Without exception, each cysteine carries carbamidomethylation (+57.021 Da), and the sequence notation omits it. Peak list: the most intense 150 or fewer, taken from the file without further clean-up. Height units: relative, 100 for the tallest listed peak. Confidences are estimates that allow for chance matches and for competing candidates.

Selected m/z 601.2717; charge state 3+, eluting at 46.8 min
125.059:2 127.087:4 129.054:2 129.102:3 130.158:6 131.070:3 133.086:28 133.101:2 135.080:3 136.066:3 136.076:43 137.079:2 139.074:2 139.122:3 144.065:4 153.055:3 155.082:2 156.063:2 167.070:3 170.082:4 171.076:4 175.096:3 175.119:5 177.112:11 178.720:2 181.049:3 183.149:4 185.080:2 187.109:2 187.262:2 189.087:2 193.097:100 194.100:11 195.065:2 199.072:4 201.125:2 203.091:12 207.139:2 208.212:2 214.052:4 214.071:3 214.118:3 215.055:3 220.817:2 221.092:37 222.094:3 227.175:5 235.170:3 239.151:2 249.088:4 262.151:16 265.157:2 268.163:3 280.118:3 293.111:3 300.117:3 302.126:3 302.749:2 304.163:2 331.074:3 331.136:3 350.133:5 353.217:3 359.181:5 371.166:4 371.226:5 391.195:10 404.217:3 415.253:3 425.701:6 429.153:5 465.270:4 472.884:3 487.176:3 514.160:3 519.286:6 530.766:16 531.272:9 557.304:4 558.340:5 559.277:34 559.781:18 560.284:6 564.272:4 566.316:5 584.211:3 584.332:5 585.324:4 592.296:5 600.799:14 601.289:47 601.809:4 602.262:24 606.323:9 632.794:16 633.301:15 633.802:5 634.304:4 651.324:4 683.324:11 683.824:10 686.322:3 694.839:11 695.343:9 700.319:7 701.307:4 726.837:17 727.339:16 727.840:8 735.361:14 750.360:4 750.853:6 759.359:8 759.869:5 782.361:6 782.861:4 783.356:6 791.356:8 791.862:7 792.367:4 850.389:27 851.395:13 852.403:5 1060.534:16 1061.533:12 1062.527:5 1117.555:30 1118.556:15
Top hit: GYESTM(ox)GPIDESKESR [99%]
Modifications: oxidation on M6; Precursor error: +5.4 ppm; Bond coverage: 13 of 15; Residues the ladder does not order: G1-Y2, P8-I9
Matched peaks:
175.119 → y1
262.151 → y2
391.195 → y3
519.286 → y4
606.323 → y5
735.361 → y6
850.389 → y7
425.701 → y7^2
1060.534 → y9
530.766 → y9^2
1117.555 → y10
559.277 → y10^2
632.794 → y11^2
683.324 → y12^2
726.837 → y13^2
791.356 → y14^2
221.092 → b2
350.133 → b3
359.181 → y6-H2O^2
600.799 → y11-CH4SO^2
651.324 → y12-CH4SO^2
694.839 → y13-CH4SO^2
759.359 → y14-CH4SO^2
782.361 → y14-H2O^2
193.097 → a2
127.087 → internal GP-CO
155.082 → internal GP
171.076 → internal ST-H2O
189.087 → internal ST
249.088 → internal TM(ox)
293.111 → internal YE
136.076 → Y immonium
137.079 → Y immonium iso1
194.100 → a2 iso1
222.094 → b2 iso1
531.272 → y9^2 iso1
559.781 → y10^2 iso1
560.284 → y10^2 iso2
683.824 → y12^2 iso1
695.343 → y13-CH4SO^2 iso1
727.339 → y13^2 iso1
727.840 → y13^2 iso2
782.861 → y14-H2O^2 iso1
783.356 → y14-H2O^2 iso2
791.862 → y14^2 iso1
792.367 → y14^2 iso2
851.395 → y7 iso1
852.403 → y7 iso2
1061.533 → y9 iso1
1062.527 → y9 iso2
1118.556 → y10 iso1

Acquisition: Digested with trypsin. Recorded with HCD fragmentation (instrument: Q Exactive).